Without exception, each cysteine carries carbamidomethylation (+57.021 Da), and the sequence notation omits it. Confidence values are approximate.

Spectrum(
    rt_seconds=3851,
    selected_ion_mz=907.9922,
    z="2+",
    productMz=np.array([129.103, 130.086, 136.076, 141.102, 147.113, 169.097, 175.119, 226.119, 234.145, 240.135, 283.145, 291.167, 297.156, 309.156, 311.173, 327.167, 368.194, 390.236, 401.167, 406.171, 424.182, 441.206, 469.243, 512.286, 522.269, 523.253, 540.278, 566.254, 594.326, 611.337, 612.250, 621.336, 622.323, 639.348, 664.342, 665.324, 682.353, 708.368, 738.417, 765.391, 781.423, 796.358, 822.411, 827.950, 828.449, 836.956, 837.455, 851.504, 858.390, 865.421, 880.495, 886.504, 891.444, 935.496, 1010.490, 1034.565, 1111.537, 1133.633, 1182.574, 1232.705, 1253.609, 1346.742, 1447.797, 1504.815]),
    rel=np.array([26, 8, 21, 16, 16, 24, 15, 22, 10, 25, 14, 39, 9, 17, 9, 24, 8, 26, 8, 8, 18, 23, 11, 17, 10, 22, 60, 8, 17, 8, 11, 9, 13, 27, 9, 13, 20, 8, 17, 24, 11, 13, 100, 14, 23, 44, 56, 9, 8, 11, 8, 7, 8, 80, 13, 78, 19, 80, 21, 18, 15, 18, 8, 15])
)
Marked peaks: 129.103 = y1-H2O+, 130.086 = y1-NH3+, 141.102 = internal AP-CO, 147.113 = y1+, 169.097 = internal AP, 226.119 = internal PAG, 234.145 = y2+, 240.135 = b3+, 291.167 = y3+, 297.156 = internal APAG, 311.173 = b4+, 327.167 = internal PAGT, 368.194 = b5+, 390.236 = y4+, 469.243 = b6+, 540.278 = internal PAGTNV, 566.254 = b7-NH3+, 594.326 = y6+, 664.342 = b8-H2O+, 665.324 = b8-NH3+, 682.353 = b8+, 708.368 = y7+, 765.391 = y8+, 781.423 = b9+, 822.411 = y9+, 827.950 = y18-H2O++, 828.449 = y18-NH3++, 836.956 = y18++, 837.455 = y18++ iso1, 880.495 = b10+, 935.496 = y10+, 1034.565 = y11+, 1133.633 = y12+, 1232.705 = y13+, 1346.742 = y14+, 1447.797 = y15+, 1504.815 = y16+
Possible peptides:
#1 AAPAGTNVVVLGGNGFVGSK (prob. 99%)
Modified residues: none | Monoisotopic mass: 1813.9686 Da | Source protein: NAD(P)-binding domain-containing protein (Esi_0008_0138, D7G711) | Species: Ectocarpus siliculosus | Neutral mass: 1813.970 Da
Probable second peptide in the scan: DGIDYAATTIQSNYER, charge 2, m/z 908.92; its peaks: 175.119 = y1+, 401.167 = b4+, 796.358 = y6+, 1010.490 = y8+, 1111.537 = y9+, 1182.574 = y10+, 1253.609 = y11+

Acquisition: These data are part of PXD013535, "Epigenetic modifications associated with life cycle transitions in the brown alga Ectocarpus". Derived from Ectocarpus siliculosus. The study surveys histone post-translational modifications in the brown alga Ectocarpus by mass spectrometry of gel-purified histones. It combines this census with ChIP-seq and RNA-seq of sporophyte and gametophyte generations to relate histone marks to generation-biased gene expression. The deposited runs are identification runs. Sample details: strain: Ec32; material: histones from isolated nuclei; extract: acid-extracted histones, SDS-PAGE gel band, protease digest. The peptides come from proteins digested with trypsin. Instrument: Q Exactive HF-X, HCD.